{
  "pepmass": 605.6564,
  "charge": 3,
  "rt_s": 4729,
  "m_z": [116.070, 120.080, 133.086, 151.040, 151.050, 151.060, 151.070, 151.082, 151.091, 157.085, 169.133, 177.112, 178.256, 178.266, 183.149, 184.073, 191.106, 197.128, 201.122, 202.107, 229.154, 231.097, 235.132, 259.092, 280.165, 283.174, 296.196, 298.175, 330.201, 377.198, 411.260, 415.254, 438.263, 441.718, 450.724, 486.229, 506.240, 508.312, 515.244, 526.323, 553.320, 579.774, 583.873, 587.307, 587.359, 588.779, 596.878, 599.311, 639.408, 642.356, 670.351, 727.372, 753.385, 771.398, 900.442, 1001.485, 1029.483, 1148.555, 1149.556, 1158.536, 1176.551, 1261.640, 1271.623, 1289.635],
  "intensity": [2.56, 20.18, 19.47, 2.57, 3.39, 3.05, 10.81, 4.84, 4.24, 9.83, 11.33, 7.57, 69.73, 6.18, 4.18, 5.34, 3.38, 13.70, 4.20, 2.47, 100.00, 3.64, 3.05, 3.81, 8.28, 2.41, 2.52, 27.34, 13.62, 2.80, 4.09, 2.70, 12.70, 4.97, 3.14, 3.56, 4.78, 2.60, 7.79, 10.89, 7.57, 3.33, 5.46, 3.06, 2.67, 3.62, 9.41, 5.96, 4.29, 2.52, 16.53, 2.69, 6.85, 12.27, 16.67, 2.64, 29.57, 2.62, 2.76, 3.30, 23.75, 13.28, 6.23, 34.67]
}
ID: ERAELATEEFLPVTPI
ID confidence: very high, 99%
Chemical formula: C82H131N19O27 | Mass error: +0.7 ppm | Share of listed intensity explained: 67% | Bonds covered: 10 of 15 | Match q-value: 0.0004 | Protein's organism: Homo sapiens | Precursor neutral mass: 1813.947 Da
Fragment ions:
120.080 imm(F)
169.133 int PV-CO
197.128 int PV
201.122 int VT
229.154 y2
231.097 int TE
259.092 int EE
280.165 int PVT-H2O
298.175 int PVT
330.201 y3
377.198 b7-H2O²⁺
411.260 y4-H2O
441.718 b8-H2O²⁺
450.724 b8²⁺
486.229 b4
506.240 b9-H2O²⁺
508.312 y5-H2O
515.244 b9²⁺
526.323 y5
579.774 b10-H2O²⁺
588.779 b10²⁺
599.311 b5
639.408 y6
642.356 a6
670.351 b6
753.385 b7-H2O
771.398 b7
900.442 b8
1001.485 a9
1029.483 b9
1148.555 a10
1149.556 a10 isotope
1158.536 b10-H2O
1176.551 b10
1261.640 a11
1271.623 b11-H2O
1289.635 b11

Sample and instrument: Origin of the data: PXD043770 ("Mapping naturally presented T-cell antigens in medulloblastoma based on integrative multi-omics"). The sample comes from Homo sapiens. Sample conditions: material: brain tumor tissue; clinical group: medulloblastoma; extract: HLA class II immunoprecipitation (Tü39 and L243). The peptides were measured without protease digestion. Spectra were recorded on Orbitrap Fusion Lumos using HCD fragmentation.